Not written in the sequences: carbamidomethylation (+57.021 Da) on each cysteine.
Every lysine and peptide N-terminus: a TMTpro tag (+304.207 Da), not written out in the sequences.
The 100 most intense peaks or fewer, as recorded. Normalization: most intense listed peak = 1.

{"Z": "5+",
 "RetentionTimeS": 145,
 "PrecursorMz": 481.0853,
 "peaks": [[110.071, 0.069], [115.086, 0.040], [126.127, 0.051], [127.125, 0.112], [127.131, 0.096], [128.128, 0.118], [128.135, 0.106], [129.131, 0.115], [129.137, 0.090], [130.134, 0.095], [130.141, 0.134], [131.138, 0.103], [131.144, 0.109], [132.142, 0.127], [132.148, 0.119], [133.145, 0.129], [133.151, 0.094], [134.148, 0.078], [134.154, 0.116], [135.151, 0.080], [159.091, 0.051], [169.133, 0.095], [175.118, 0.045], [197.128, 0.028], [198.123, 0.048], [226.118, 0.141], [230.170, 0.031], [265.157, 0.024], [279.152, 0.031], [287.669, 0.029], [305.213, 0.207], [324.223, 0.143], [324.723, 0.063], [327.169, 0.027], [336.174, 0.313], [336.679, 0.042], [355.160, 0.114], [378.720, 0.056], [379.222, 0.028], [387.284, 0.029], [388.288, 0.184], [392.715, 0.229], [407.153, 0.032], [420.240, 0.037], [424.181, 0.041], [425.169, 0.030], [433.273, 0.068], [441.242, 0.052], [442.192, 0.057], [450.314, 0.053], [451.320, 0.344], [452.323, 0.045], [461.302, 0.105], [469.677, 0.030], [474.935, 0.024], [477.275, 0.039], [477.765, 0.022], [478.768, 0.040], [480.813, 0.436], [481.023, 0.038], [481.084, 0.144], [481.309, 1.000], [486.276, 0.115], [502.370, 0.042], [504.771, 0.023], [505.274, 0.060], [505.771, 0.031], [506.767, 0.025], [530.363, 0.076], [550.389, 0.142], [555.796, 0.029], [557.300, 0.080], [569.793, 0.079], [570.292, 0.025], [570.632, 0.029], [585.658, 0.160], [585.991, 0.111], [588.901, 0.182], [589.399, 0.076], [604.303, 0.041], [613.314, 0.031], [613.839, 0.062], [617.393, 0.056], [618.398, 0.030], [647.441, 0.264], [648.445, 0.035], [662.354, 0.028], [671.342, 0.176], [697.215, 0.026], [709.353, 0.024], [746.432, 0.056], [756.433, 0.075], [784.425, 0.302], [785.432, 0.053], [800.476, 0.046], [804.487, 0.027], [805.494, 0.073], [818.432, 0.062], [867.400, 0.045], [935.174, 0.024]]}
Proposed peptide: DHNIPQESPKPVK
Chance of being right: 0.99
Formula: C89[13C]21H180N22[15N]6O30; Theoretical neutral mass: 2400.3947 Da; Bond coverage: 11 of 12; Order not shown by the fragments: P9-K10
Assignments: 451.320 (y1), 336.174 (b3++), 784.425 (b4), 647.441 (y3), 392.715 (b4++), 305.213 (tag ion), 588.901 (y5++), 671.342 (b3), 585.658 (b10+++), 481.084 (precursor^5), 324.223 (y3++), 550.389 (y2), 226.118 (internal PQ), 130.141 (tag reporter), 133.145 (tag reporter), 132.142 (tag reporter), 132.148 (tag reporter), 128.128 (tag reporter), 134.154 (tag reporter), 129.131 (tag reporter), 355.160 (internal PQE), 127.125 (tag reporter), 585.991 (b10+++ isotope), 131.144 (tag reporter), 128.135 (tag reporter), 131.138 (tag reporter), 127.131 (tag reporter), 169.133 (internal PV-CO), 130.134 (tag reporter), 133.151 (tag reporter), 129.137 (tag reporter), 557.300 (b2), 135.151 (tag reporter), 569.793 (b7++), 134.148 (tag reporter), 589.399 (y5++ isotope), 530.363 (internal PK), 756.433 (a4), 110.071 (immonium H), 324.723 (y3++ isotope), 505.274 (b6++), 442.192 (internal PQES), 746.432 (internal ESPK), 617.393 (internal SPK), 785.432 (b4 isotope), 441.242 (b5++), 126.127 (tag reporter), 198.123 (internal PQ-CO), 452.323 (y1 isotope), 502.370 (internal PK-CO), 336.679 (b3++ isotope), 604.303 (b8-H2O++), 420.240 (b1), 648.445 (y3 isotope), 279.152 (b2++), 505.771 (b6++ isotope), 613.314 (b8++), 618.398 (internal SPK isotope), 197.128 (internal PV), 327.169 (b3-H2O++), 570.292 (b7++ isotope)

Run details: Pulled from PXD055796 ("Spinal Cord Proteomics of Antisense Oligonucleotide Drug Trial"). This sample is of Homo sapiens origin. Conditions of this sample: run type: fraction series; material: spinal cord tissue; extract: high-pH reversed-phase peptide fraction; fraction: 87. Proteolysis was carried out with trypsin. Precursors were fragmented using HCD; instrument: Orbitrap Astral.